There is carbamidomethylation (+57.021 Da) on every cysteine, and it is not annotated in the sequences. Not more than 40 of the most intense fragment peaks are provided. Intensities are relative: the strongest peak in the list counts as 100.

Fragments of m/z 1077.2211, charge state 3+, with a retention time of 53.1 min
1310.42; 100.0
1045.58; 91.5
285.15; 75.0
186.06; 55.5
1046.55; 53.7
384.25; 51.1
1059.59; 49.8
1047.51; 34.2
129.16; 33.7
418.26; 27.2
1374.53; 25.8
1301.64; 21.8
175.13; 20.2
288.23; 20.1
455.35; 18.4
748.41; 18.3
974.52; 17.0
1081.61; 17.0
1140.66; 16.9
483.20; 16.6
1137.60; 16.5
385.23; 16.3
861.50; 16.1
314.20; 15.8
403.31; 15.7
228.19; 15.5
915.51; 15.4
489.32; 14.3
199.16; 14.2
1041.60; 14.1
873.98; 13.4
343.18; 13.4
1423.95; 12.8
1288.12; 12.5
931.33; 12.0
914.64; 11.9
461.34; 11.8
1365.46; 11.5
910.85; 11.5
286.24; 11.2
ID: GQVVVKPGTTTPHTEFEGQVYILSKDEGGR 90%
Modified residues: none
Molecular formula: C142H225N39O47
Precursor mass error: -0.0 ppm
Explained intensity: 50%
Residues whose order the peaks leave open: G1-Q2, P7-T11, P12-V20, S24-D26, E27-G29
Fragment annotation: 175.13 (y1), 186.06 (b2), 285.15 (b3), 384.25 (b4), 385.23 (b4 13C), 418.26 (y4), 455.35 (a5), 483.20 (b5), 748.41 (y7), 861.50 (y8), 873.98 (y24(3+)), 974.52 (y9), 1081.61 (y19(2+)), 1137.60 (y10), 1310.42 (y24(2+)), 1374.53 (y25(2+)), 1423.95 (y26(2+))

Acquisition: The sample under study is from Mycolicibacterium smegmatis. Experimental condition: material: whole cells; medium: Middlebrook 7H9; time: mid-exponential phase (OD600 0.8); genotype: wild type. Proteolysis: trypsin. The instrument was Orbitrap Fusion. Fragment m/z values are accurate only to about 0.5.